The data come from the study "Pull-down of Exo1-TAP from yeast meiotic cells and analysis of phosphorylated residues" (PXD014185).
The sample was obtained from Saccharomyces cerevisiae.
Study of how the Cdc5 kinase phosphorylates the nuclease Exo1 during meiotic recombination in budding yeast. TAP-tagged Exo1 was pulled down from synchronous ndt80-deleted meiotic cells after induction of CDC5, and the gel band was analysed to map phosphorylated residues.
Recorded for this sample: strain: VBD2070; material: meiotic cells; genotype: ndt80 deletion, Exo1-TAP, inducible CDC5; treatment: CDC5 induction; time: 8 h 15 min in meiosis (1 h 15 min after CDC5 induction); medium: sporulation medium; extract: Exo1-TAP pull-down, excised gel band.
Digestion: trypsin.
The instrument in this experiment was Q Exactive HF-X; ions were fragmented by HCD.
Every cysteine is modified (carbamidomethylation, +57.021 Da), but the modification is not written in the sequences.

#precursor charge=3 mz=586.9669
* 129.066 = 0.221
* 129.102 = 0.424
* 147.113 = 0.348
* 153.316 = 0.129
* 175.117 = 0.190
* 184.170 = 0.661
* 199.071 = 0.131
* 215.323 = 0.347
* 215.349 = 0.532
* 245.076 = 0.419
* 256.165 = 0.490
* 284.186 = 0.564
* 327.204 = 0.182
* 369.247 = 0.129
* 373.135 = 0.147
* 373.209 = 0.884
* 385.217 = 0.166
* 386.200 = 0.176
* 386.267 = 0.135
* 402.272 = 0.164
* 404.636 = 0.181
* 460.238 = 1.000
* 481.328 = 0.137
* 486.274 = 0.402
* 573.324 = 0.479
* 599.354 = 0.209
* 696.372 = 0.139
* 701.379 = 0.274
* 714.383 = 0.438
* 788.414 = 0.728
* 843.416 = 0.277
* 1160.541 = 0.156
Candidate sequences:
  KQQTIDEQSQISPEK [99%]
Modifications: none
Mass error: -0.4 ppm
Explained intensity: 61%
Bond coverage: 11 of 14
From protein: 26S proteasome regulatory subunit RPN1 (RPN1, P38764)
Species: Saccharomyces cerevisiae
Residues whose order the peaks leave open: K1-Q3, P13-E14
Peak assignments: y(1)-H2O (129.102), y(1) (147.113), internal-DE (245.076), internal-DEQ (373.135), y(3) (373.209), b(3) (385.217), y(7)-NH3^2+ (386.200), y(4) (460.238), b(4) (486.274), y(5) (573.324), b(5) (599.354), b(6)-H2O (696.372), y(6) (701.379), b(6) (714.383), y(7) (788.414), b(7) (843.416), y(10) (1160.541)